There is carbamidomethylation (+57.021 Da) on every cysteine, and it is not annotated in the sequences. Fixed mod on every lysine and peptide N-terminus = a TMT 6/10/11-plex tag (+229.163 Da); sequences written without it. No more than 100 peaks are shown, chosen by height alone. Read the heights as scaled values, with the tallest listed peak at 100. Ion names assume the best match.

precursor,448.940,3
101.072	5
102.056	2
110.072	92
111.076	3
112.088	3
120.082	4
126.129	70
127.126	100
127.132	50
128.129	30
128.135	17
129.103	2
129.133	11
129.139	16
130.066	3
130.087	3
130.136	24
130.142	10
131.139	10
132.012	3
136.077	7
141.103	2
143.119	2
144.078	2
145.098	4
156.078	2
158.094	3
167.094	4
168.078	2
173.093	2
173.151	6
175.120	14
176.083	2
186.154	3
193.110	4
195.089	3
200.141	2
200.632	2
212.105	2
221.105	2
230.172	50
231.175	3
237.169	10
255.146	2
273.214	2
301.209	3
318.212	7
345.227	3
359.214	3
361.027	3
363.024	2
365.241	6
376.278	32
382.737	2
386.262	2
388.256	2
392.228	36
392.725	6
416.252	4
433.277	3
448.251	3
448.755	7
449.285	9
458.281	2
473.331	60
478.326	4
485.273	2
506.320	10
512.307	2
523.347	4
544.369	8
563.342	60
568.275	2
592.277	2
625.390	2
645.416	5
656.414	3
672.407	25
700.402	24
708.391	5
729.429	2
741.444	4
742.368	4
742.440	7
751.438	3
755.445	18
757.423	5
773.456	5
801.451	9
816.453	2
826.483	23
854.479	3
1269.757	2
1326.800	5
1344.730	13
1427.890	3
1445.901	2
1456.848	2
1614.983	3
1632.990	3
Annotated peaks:
- 376.278: y1
- 473.331: y2
- 237.169: y2^2
- 544.369: y3
- 645.416: y4
- 506.320: b2
- 563.342: b3
- 700.402: b4
- 801.451: b5
- 485.273: b7^2
- 382.737: y5-18^2
- 392.228: b5-18^2
- 854.479: b6-18
- 365.241: a1
- 478.326: a2
- 672.407: a4
- 773.456: a5
- 145.098: int(TA-28)
- 167.094: int(GH-28)
- 173.093: int(TA)
- 195.089: int(GH)
- 110.072: immonium H
- 136.077: immonium Y
- 230.172: cleaved tag
- 126.129: tag reporter
- 127.126: tag reporter
- 127.132: tag reporter
- 128.129: tag reporter
- 128.135: tag reporter
- 129.133: tag reporter
- 129.139: tag reporter
- 130.136: tag reporter
- 130.142: tag reporter
- 131.139: tag reporter
- 111.076: immonium H M+1
- 231.175: cleaved tag M+1
- 392.725: b5-18^2 M+1
Hits:
  YIGHTAPK: 99%
PTMs: only the fixed ones | Molecular formula: C57[13C]8H103N13[15N]2O15 | Calculated mass: 1343.7967 Da | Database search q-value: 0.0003 | Precursor neutral mass: 1343.798 Da | Peptide ends: one end was not made by the enzyme | Order not shown by the fragments: Y1-I2

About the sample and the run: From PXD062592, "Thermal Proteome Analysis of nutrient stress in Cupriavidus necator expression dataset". The sample comes from Cupriavidus necator H16. Sample conditions: strain: H16; material: cells. The protease used was trypsin. Data acquired on Q Exactive. The software merged each recognised isotope cluster into one peak at charge 1.